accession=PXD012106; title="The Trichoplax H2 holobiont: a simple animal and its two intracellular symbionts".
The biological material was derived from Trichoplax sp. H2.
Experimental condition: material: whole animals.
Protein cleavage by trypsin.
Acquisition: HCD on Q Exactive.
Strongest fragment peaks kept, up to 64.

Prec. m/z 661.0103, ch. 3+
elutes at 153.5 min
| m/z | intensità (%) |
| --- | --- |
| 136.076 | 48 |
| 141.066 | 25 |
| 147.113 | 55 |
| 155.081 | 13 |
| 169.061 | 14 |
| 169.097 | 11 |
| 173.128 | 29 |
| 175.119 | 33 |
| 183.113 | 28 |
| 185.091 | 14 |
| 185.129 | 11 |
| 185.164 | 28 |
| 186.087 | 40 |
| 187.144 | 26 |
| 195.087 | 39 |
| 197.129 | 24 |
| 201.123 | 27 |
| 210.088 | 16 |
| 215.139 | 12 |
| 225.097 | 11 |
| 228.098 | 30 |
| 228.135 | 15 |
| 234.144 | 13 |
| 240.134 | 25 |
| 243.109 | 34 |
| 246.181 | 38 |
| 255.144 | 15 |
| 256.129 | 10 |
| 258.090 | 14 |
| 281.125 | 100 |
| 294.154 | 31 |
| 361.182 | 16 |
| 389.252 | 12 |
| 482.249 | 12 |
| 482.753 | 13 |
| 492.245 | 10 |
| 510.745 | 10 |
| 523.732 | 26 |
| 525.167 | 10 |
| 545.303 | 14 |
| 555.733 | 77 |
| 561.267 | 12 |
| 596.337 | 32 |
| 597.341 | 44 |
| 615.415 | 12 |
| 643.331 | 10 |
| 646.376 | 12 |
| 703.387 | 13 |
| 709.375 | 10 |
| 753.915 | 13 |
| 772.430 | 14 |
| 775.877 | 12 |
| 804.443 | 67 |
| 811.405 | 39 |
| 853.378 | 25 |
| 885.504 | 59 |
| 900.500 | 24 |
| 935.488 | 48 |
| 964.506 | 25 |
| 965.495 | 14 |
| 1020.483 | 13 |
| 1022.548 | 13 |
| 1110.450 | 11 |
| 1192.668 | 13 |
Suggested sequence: ANGMTTNVGIHPSNVEIVK, near certain
Mods: none; Chemical formula: C84H141N25O28S; Calculated monoisotopic mass: 1980.0099 Da; Intensity explained: 24%; Cleavages seen: 10 of 18; Measured neutral mass: 1980.009 Da
Assignments:
ion	m/z
y15(2+)	804.443
y8	885.504
y1	147.113
b2	186.087
y2	246.181
b3	243.109
b2-17	169.061
y11	1192.668
y13(2+)	703.387
y14(2+)	753.915
y12(2+)	646.376
b3-18	225.097